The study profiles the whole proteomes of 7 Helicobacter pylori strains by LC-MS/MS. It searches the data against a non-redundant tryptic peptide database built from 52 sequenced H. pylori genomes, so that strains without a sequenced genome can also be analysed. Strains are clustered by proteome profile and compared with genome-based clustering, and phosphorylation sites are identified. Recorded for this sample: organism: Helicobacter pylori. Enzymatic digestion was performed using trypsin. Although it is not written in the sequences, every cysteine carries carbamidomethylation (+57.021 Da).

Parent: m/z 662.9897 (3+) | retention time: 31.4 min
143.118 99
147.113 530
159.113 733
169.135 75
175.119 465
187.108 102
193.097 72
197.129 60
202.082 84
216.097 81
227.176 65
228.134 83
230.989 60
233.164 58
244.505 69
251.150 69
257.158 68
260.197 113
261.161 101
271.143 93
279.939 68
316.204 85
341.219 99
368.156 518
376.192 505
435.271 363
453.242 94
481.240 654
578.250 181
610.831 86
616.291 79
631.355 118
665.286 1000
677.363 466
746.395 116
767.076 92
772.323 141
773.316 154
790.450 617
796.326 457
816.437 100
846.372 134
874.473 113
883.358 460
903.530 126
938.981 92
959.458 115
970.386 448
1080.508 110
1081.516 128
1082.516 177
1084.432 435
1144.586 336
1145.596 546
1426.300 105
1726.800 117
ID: TEHLPVIINSSMSSDSNR (75%); or TEHIPVIINSSMSSDSNR (25%)
These differ only by I and L, which have the same mass.
Neutral mass: 1985.947 Da
Ion assignments (top candidate): 169.14 -> int PV-CO | 175.12 -> y1 | 197.13 -> int PV | 202.08 -> int NS | 227.18 -> int II | 228.13 -> int IN | 251.15 -> int HL | 341.22 -> int IIN | 368.16 -> b3 | 376.19 -> y3 | 453.24 -> a4 | 481.24 -> b4 | 578.25 -> y5 | 665.29 -> y6 | 677.36 -> b6 | 790.45 -> b7 | 796.33 -> y7 | 883.36 -> y8 | 903.53 -> b8 | 970.39 -> y9 | 1084.43 -> y10